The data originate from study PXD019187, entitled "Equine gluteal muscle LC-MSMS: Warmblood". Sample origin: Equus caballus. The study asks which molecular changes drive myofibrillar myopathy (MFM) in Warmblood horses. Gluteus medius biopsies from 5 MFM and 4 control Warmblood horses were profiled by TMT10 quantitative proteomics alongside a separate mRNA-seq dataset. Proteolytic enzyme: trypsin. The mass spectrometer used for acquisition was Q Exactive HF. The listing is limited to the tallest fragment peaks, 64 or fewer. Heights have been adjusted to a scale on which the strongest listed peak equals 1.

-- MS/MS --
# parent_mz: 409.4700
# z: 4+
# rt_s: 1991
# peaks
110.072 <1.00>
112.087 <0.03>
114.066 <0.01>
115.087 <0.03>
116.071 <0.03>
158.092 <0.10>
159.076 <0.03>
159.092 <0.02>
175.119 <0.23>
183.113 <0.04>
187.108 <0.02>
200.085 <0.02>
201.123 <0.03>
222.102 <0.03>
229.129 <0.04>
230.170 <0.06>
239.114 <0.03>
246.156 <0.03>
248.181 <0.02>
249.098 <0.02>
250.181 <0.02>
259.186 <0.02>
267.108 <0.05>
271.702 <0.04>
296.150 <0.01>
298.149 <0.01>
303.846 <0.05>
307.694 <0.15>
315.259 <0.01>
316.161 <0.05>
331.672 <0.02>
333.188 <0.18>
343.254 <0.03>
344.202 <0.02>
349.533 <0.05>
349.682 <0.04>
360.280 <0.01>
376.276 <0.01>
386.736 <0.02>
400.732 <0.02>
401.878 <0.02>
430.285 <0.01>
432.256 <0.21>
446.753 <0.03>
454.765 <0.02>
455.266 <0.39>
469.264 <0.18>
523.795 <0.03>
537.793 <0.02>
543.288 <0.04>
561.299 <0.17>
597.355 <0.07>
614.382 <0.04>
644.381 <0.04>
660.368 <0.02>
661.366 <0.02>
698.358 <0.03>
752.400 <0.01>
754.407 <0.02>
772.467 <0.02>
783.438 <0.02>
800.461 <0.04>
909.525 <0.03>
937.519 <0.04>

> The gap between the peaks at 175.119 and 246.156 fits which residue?
The residue matching the gap of 71.037 is alanine (A), residue mass 71.037.

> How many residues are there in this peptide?
Residues: 11.

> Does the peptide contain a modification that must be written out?
Yes, it carries a TMT 6/10/11-plex tag on the N-terminus.

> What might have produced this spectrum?
(tmt)-LRDWHHEVSAR (secure, 99%)

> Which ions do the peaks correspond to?
imm(H) (110.072), y1 (175.119), y4 (432.256), b5(2+) (469.264), y3 (333.188), y5 (561.299), b3(2+) (307.694), y1-NH3 (158.092), b3-NH3 (597.355), intact tag (230.170), y3-NH3 (316.161), internal-HE (267.108), b3 (614.382), b5 (937.519), y5-H2O (543.288), y2-NH3 (229.129), y6(2+) (349.682), b4 (800.461), imm(R-NH3) (112.087), y2 (246.156), internal-HE-CO (239.114), y6 (698.358), internal-SA (159.076), b1 (343.254), a5 (909.525), b6(2+) (537.793), imm(W) (159.092), internal-HE-H2O (249.098), b4-NH3 (783.438), b4(2+) (400.732), b7(3+) (401.878), a4 (772.467), b2(2+) (250.181), internal-VS (187.108), a1 (315.259)

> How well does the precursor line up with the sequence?
The expected m/z is 409.4733, making the error -8.0 ppm.

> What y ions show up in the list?
y1, y2, y3, y4, y5 and y6.